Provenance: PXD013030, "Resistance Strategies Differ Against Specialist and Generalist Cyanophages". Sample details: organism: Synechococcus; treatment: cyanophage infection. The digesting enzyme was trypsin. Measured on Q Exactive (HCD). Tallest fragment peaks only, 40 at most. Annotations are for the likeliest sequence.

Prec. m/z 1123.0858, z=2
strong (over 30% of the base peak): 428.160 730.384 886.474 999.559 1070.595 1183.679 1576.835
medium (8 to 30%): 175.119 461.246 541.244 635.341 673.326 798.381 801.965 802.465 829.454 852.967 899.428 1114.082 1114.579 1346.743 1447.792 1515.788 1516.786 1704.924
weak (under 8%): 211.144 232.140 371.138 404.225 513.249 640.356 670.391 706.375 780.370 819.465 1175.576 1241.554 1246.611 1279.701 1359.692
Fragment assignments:
mz,ion
175.119,y1
371.138,b3
404.225,y4
428.160,b4
513.249,a5
541.244,b5
730.384,y7
780.370,b7-H2O
798.381,b7
829.454,y8
852.967,y16++
886.474,y9
899.428,b8
999.559,y10
1070.595,y11
1114.082,parent-H2O++
1114.579,parent-NH3++
1175.576,b10
1183.679,y12
1246.611,b11
1346.743,y13
1359.692,b12
1447.792,y14
1515.788,b14
1516.786,b14 isotope
1576.835,y15
1704.924,y16
ID: C[Pyro-carbamidomethyl]LNGLKETYIALGVPTQSAAR, favoured
Measured neutral mass: 2244.157 Da